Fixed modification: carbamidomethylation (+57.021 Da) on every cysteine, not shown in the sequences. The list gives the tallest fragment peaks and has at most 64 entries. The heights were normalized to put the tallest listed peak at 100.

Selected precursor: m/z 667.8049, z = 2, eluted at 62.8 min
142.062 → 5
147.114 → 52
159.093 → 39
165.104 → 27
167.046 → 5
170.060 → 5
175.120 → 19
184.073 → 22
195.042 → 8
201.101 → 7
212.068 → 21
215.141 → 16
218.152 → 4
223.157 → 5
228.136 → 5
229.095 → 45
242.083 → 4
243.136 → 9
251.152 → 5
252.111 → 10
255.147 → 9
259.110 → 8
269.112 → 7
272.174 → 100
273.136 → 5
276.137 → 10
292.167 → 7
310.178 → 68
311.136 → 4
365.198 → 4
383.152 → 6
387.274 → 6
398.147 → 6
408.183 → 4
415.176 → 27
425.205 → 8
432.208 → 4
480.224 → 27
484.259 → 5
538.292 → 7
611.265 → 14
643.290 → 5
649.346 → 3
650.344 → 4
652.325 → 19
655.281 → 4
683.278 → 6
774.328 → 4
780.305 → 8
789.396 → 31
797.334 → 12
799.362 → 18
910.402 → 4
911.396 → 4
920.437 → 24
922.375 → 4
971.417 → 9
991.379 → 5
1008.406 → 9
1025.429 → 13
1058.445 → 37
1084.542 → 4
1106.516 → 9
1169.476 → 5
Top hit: NNWMHNLDYK
Certainty: 99%
Formula: C59H83N17O17S
Monoisotopic mass: 1333.5874 Da
Mass error: +5.9 ppm
Matched intensity: 50%
Bond coverage: 8 of 9
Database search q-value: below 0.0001
Organism: Bombyx mori
What each peak is: 147.114 (y1), 310.178 (y2), 425.205 (y3), 538.292 (y4), 789.396 (y6), 920.437 (y7), 1106.516 (y8), 229.095 (b2), 415.176 (b3), 683.278 (b5), 910.402 (b7), 1025.429 (b8), 292.167 (y2-18), 408.183 (y3-17), 212.068 (b2-17), 398.147 (b3-17), 1008.406 (b8-17), 201.101 (a2), 655.281 (a5), 228.136 (int. NL), 252.111 (int. HN), 365.198 (int. HNL), 383.152 (int. MHN), 480.224 (int. HNLD), 159.093 (W immonium)

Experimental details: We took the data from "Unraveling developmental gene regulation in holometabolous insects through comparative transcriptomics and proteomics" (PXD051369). Sample: Bombyx mori. Sample details: material: whole animal; time: egg, freshly laid (white); stage: egg. The protease here was trypsin. Fragment spectra were generated by HCD and measured on Orbitrap Exploris 480.